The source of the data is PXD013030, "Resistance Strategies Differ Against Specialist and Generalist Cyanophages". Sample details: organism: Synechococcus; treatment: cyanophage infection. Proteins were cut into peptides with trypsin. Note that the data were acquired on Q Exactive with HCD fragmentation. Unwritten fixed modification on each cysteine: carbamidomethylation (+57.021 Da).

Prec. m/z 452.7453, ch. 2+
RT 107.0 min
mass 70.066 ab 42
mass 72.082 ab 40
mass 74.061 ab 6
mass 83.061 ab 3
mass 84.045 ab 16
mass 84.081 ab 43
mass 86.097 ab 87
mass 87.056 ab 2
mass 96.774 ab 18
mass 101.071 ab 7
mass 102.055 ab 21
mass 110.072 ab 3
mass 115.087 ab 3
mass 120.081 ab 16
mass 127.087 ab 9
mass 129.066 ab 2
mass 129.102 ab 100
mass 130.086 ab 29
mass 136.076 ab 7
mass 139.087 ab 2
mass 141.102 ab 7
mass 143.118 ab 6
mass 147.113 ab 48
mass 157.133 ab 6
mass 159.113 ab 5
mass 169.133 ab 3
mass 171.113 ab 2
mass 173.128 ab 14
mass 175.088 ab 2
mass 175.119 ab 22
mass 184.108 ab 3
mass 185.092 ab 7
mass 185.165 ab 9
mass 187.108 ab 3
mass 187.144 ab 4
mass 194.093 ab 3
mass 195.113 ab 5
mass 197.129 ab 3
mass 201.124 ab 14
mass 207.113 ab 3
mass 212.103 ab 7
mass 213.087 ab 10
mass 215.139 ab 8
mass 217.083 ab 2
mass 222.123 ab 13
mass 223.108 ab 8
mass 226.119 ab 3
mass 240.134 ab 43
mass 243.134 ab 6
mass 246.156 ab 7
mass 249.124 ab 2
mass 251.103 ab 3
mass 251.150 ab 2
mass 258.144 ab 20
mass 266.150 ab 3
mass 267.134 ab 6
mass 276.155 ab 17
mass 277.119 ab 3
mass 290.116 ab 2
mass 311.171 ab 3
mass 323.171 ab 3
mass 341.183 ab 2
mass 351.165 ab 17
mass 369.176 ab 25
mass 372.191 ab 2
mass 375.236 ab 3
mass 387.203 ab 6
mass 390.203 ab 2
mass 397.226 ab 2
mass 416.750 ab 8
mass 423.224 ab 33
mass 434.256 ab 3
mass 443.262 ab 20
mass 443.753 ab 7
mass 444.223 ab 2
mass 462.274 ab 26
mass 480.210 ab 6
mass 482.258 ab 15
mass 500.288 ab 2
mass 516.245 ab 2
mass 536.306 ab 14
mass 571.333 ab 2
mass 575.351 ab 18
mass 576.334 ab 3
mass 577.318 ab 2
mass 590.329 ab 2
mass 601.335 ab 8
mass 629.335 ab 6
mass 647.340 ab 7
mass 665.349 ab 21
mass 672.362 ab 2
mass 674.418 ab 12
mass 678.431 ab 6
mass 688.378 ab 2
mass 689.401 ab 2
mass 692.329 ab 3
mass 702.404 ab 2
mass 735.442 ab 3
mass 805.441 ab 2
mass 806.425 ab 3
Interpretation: [Gln->pyro-Glu]-QKELFEK (99%)
Modified residues: cyclisation to pyroglutamate on the N-terminus | Calculated mass: 903.4702 Da | Precursor error: +6.5 ppm | Intensity explained: 58% | Cleavages seen: 6 of 6 | Precursor neutral mass: 903.476 Da | Order not shown by the fragments: none
Marked peaks: a1 at 84.05, immonium K-NH3 at 84.08, immonium L/I at 86.10, immonium Q at 101.07, immonium E at 102.06, immonium F at 120.08, y1-H2O at 129.10, y1-NH3 at 130.09, y1 at 147.11, internal EL-CO at 215.14, b2-H2O at 222.12, b2-NH3 at 223.11, b2 at 240.13, internal EL at 243.13, internal FE-CO at 249.12, y2-H2O at 258.14, y2 at 276.16, internal FE at 277.12, a3 at 341.18, b3-H2O at 351.17, b3 at 369.18, internal ELF-H2O at 372.19, internal ELF at 390.20, y6²⁺ at 397.23, y3 at 423.22, b4 at 482.26, y4 at 536.31, a5 at 601.34, b5 at 629.34, y5-H2O at 647.34, y5 at 665.35